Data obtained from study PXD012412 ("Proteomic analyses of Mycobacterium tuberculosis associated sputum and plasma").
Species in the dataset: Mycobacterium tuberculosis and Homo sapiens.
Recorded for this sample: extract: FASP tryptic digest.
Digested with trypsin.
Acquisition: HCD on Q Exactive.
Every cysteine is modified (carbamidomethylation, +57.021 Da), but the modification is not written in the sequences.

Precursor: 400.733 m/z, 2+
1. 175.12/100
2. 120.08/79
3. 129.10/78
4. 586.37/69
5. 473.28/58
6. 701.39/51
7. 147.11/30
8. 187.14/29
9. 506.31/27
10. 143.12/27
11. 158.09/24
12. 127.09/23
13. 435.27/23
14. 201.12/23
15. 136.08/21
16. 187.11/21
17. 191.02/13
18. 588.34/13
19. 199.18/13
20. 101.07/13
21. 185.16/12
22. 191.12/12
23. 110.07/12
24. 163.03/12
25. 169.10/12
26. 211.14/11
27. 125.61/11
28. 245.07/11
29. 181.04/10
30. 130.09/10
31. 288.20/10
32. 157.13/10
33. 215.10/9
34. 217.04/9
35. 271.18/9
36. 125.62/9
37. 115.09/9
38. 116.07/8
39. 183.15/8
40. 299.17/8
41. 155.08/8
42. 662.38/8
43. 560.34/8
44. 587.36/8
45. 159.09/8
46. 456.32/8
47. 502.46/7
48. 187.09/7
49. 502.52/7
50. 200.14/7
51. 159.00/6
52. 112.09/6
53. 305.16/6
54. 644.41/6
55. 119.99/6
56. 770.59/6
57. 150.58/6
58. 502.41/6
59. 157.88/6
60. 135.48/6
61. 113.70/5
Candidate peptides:
#1 VDIANIR - high, 98%
Elemental formula: C34H61N11O11
Calculated mass: 799.4552 Da
Matched intensity: 34%
Bonds covered: 5 of 6
Protein match: Transketolase (TKT, P29401)
Protein's organism: Homo sapiens
Peptide ends: one end was not made by the enzyme
Peak labels: 112.09 Imm-R-NH3, 158.09 y1-NH3, 175.12 y1, 187.11 a2, 215.10 b2, 271.18 y2-NH3, 288.20 y2, 299.17 int(IAN), 473.28 y4, 586.37 y5, 701.39 y6